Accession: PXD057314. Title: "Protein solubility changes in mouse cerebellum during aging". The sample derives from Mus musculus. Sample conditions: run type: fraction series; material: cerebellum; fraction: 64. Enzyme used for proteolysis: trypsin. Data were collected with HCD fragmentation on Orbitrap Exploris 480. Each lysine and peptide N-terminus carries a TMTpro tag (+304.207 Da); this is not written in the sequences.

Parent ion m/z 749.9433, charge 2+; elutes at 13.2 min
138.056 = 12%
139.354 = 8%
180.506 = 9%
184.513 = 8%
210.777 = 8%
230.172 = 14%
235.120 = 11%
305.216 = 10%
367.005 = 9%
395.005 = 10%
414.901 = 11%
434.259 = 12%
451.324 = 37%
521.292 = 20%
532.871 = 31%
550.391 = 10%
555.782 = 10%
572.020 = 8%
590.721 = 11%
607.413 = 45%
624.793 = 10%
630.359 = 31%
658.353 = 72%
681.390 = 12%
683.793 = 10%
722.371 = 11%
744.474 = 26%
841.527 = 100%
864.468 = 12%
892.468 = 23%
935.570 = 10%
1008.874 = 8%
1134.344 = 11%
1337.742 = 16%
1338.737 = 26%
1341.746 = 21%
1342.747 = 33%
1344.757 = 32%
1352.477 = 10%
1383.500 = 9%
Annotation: 235.120 is internal HP, 305.216 is intact tag, 434.259 is b1, 451.324 is y1, 521.292 is b2, 550.391 is y2, 607.413 is y3, 630.359 is a3, 658.353 is b3, 744.474 is y4, 841.527 is y5, 864.468 is a5, 892.468 is b5
Suggested sequence: ESHPHGVK (0.99)
Modifications: only the fixed ones | Theoretical neutral mass: 1497.8549 Da | Species: Mus musculus | Stretches of unproven order: none